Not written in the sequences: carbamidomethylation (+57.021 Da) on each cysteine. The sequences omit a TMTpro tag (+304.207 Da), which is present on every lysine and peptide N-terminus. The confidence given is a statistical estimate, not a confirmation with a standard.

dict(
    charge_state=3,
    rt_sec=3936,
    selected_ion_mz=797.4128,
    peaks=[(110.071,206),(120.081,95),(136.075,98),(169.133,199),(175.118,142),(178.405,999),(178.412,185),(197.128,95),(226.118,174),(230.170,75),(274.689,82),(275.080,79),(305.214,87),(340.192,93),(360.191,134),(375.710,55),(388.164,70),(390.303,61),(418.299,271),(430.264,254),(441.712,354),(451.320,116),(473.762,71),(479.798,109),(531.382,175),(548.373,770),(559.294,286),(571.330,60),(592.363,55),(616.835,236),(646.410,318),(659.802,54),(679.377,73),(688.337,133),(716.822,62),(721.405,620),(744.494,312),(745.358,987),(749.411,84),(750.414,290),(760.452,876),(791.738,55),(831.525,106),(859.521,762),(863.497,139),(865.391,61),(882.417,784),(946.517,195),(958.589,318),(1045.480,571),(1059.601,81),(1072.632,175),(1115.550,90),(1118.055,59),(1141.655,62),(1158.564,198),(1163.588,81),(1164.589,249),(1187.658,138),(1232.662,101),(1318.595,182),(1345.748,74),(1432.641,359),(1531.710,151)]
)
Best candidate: LLDNVVNCLYHGEGAQQR
Certainty: 0.99
Lower-ranked matches: -
Modified residues: only the fixed ones
Chemical formula: C96[13C]7H165N29[15N]2O32S
Intensity explained: 56%
Source protein: Exportin-1 (XPO1, O14980)
Residues: 27-44
Taxon: Homo sapiens
Measured neutral mass: 2389.217 Da
Termini: one end was not made by the enzyme
Residues the ladder does not order: G14-Q17
Fragment annotation: y1 at 175.118; y5 at 559.294; y6 at 688.337; y7 at 745.358; y8 at 882.417; y8²⁺ at 441.712; y9 at 1045.480; y10 at 1158.564; y11 at 1318.595; y11²⁺ at 659.802; y12 at 1432.641; y12²⁺ at 716.822; y13 at 1531.710; b1 at 418.299; b2 at 531.382; b3 at 646.410; b4 at 760.452; b5 at 859.521; b6 at 958.589; b7 at 1072.632; b8 at 1232.662; b9 at 1345.748; y8-NH3 at 865.391; a1 at 390.303; a5 at 831.525; parent-NH3³⁺ at 791.738; internal-NC at 275.080; internal-NCL at 388.164; immonium H at 110.071; immonium Y at 136.075; whole tag at 305.214

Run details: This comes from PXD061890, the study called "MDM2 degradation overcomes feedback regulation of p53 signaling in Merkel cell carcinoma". In terms of species, the sample is from Homo sapiens. Protease used: trypsin. Note that the data were acquired on Orbitrap Fusion Lumos with HCD fragmentation.